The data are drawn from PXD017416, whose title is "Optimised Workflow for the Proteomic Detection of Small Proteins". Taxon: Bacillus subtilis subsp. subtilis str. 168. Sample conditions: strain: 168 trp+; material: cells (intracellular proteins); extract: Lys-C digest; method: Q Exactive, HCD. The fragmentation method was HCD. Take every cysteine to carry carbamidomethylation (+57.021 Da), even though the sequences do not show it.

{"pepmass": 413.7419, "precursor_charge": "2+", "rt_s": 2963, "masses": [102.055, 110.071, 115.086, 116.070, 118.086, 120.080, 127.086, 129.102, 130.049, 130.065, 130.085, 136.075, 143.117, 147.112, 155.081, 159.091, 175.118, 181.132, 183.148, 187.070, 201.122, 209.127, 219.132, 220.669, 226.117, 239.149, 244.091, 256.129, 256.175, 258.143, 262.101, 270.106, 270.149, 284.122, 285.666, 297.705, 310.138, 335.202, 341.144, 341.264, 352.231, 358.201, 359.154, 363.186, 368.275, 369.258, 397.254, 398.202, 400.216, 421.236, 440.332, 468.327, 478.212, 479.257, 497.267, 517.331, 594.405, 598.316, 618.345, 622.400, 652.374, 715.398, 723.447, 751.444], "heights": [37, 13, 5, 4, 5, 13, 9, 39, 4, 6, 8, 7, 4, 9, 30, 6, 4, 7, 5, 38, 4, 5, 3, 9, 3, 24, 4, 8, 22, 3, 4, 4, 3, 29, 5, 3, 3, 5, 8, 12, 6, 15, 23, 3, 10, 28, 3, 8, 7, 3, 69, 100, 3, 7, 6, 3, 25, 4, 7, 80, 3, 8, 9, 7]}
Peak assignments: 102.055 immonium E; 127.086 internal-PG-CO; 155.081 internal-PG; 187.070 y2-H2O+; 239.149 b2-NH3+; 244.091 y3-H2O+; 256.175 b2+; 262.101 y3+; 284.122 internal-PGE; 341.144 y4-H2O+; 341.264 a3+; 352.231 b3-NH3+; 359.154 y4+; 369.258 b3+; 440.332 a4+; 468.327 b4+; 594.405 a6+; 622.400 b6+; 723.447 a7+; 751.444 b7+
Call: VRLVPGEG (very strong)
Modified residues: none
Mass error: -1.9 ppm
Share of listed intensity explained: 66%
Residues the ladder does not order: V1-R2